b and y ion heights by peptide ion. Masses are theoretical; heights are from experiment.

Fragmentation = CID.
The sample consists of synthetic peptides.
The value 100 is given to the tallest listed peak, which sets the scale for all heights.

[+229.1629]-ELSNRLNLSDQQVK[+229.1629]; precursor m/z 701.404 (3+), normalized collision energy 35
359.213/5 <b1>
376.276/16 <y1>
415.240/4 <b5++>
472.297/3 <b2>
475.344/8 <y2>
528.804/2 <b7++>
559.329/5 <b3>
585.346/4 <b8++>
603.403/6 <y3>
628.862/5 <b9++>
637.369/3 <y9++>
673.372/5 <b4>
686.375/100 <b10++>
715.420/9 <y10++>
731.461/29 <y4>
750.404/7 <b11++>
772.441/2 <y11++>
814.434/13 <b12++>
815.957/10 <y12++>
829.473/3 <b5>
846.488/3 <y5>
863.968/9 <b13++>
872.499/11 <y13++>
933.520/4 <y6>
942.557/3 <b6>
1371.743/2 <b10>

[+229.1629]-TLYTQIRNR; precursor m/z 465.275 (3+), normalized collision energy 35
175.119/26 <y1>
223.135/1 <y3++>
279.677/5 <y4++>
289.162/8 <y2>
331.218/8 <b1>
343.706/6 <y5++>
394.230/7 <y6++>
444.302/100 <b2>
445.263/23 <y3>
475.762/6 <y7++>
532.304/12 <y8++>
553.332/22 <b7++>
558.347/4 <y4>
607.365/36 <b3>
610.353/62 <b8++>
686.406/2 <y5>
708.413/11 <b4>
836.472/8 <b5>
949.556/1 <b6>
950.517/2 <y7>

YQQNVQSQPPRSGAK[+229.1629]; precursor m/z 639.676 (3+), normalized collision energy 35
292.129/9 <b2>
374.237/1 <y5++>
376.276/2 <y1>
420.188/4 <b3>
422.764/2 <y6++>
447.313/1 <y2>
471.290/100 <y7++>
504.334/2 <y3>
534.231/3 <b4>
535.319/8 <y8++>
578.835/25 <y9++>
591.366/9 <y4>
633.299/13 <b5>
663.831/1 <b11++>
692.399/11 <y11++>
707.347/2 <b12++>
749.420/21 <y12++>
761.358/5 <b6>
771.376/2 <b14++>
813.450/50 <y13++>
848.390/2 <b7>
941.573/2 <y7>
976.448/11 <b8>

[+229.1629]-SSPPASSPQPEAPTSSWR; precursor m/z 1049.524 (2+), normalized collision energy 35
317.202/4 <b1>
404.234/31 <b2>
448.230/5 <y3>
501.287/2 <b3>
515.751/2 <y9++>
535.262/2 <y4>
628.307/2 <y11++>
636.310/4 <y5>
669.377/18 <b5>
671.823/3 <y12++>
715.339/2 <y13++>
733.363/40 <y6>
756.409/16 <b6>
799.384/8 <y15++>
804.400/53 <y7>
843.441/32 <b7>
847.910/100 <y16++>
891.426/10 <y17++>
933.442/2 <y8>
940.494/6 <b8>
1030.495/49 <y9>
1068.552/27 <b9>
1158.554/4 <y10>
1165.605/2 <b10>
1255.607/47 <y11>
1294.648/34 <b11>
1342.639/19 <y12>
1365.685/21 <b12>
1429.671/15 <y13>
1462.738/3 <b13>
1500.708/6 <y14>
1563.785/2 <b14>
1597.760/15 <y15>
1694.813/43 <y16>
1737.849/2 <b16>
1781.845/11 <y17>
1923.929/4 <b17>

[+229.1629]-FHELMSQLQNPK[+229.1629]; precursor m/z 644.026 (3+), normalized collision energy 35
237.168/2 <y2++>
294.189/1 <y3++>
358.219/2 <y4++>
376.276/9 <y1>
377.239/2 <b1>
378.716/5 <b4++>
414.761/2 <y5++>
444.236/5 <b5++>
473.328/100 <y2>
478.790/4 <y6++>
487.752/3 <b6++>
514.298/3 <b2>
551.781/24 <b7++>
587.371/40 <y3>
608.323/36 <b8++>
672.353/42 <b9++>
715.430/30 <y4>
729.374/69 <b10++>
756.424/4 <b4>
777.900/2 <b11++>
828.514/6 <y5>
887.465/8 <b5>
956.573/1 <y6>
974.497/2 <b6>
1102.555/3 <b7>
1215.639/4 <b8>